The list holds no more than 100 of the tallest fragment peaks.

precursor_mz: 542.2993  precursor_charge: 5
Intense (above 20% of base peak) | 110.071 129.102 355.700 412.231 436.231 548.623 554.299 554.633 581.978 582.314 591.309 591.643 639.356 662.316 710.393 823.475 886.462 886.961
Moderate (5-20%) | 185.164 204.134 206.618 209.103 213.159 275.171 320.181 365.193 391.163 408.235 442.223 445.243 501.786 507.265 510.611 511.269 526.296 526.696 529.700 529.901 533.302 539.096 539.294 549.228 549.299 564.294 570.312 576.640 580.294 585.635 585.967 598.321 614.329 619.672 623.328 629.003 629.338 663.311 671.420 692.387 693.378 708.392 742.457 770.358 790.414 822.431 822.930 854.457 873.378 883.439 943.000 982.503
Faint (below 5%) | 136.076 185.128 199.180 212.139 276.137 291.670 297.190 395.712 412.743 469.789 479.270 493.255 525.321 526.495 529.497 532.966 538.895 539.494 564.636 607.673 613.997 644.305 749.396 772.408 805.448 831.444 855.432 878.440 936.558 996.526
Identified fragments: 204.134 = y2, 275.171 = y3, 412.231 = y4, 206.618 = y4++, 291.670 = y6++, 639.356 = y7, 320.181 = y7++, 710.393 = y8, 355.700 = y8++, 823.475 = y9, 936.558 = y10, 276.137 = b2, 391.163 = b3, 549.228 = b5, 662.316 = b6, 790.414 = b7, 395.712 = b7++, 445.243 = b8++, 501.786 = b9++, 708.392 = b12++, 510.611 = b13+++, 822.431 = b14++, 548.623 = b14+++, 886.462 = b15++, 591.309 = b15+++, 943.000 = b16++, 629.003 = b16+++, 854.457 = b24+++, 129.102 = y1-H2O, 212.139 = b2-CH4SO, 598.321 = b6-CH4SO, 644.305 = b6-H2O, 529.497 = prec-CH4SO^5, 538.895 = prec-NH3^5, 185.128 = internal AL, 185.164 = internal VL-CO, 209.103 = internal HA, 213.159 = internal VL, 365.193 = internal LHN, 110.071 = imm H, 136.076 = imm Y, 529.700 = prec-CH4SO^5 iso1, 529.901 = prec-CH4SO^5 iso2, 539.096 = prec-NH3^5 iso1, 539.294 = prec-NH3^5 iso2, 539.494 = prec-NH3^5 iso3, 591.643 = b15+++ iso1, 629.338 = b16+++ iso1, 822.930 = b14++ iso1, 886.961 = b15++ iso1
Best match: M(ox)KDSALKVLYLHNNQLLAGGLHAGK
Confidence in the match: secure
Could also be: none
Molecular formula: C120H199N35O34S
Calculated mass: 2706.4639 Da
Error: -1.4 ppm
Neutral mass: 2706.460 Da
Order not fixed by the main ion series: M1-K2, S4-A5, Y10-H12, G20-L21

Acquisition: Material from Homo sapiens was analysed. Proteins were digested with trypsin. Spectra were acquired by HCD fragmentation.